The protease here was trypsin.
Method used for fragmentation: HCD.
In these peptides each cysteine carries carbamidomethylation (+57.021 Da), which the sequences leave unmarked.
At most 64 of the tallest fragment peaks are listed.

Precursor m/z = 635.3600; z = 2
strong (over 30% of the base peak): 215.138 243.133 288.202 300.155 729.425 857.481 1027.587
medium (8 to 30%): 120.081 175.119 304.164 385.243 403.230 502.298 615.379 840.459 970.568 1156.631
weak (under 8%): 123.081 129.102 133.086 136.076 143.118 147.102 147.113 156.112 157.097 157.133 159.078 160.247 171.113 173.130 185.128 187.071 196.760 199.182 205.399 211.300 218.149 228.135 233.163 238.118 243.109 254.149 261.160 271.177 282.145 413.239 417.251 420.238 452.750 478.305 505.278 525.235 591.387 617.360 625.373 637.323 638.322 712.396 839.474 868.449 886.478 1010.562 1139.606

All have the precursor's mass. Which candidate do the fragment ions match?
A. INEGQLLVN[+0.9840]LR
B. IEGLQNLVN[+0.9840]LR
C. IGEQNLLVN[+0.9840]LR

Answer: B
How many b and y ions does each candidate match? 7 for A, 13 for B and 9 for C.

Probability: 99%
Peak identities:
mz,ion
1027.587,y9
288.202,y2
857.481,y7
729.425,y6
300.155,b3
215.138,a2
243.133,b2
1156.631,y10
502.298,y4
615.379,y5
403.230,y3
840.459,y7-NH3
385.243,a4
175.119,y1
970.568,y8
143.118,internal GL-CO
243.109,internal QN
413.239,b4
187.071,internal EG
712.396,y6-NH3
1139.606,y10-NH3
171.113,internal GL
637.323,b6-H2O
1010.562,y9-NH3
271.177,y2-NH3
282.145,b3-H2O
228.135,internal NL
159.078,internal EG-CO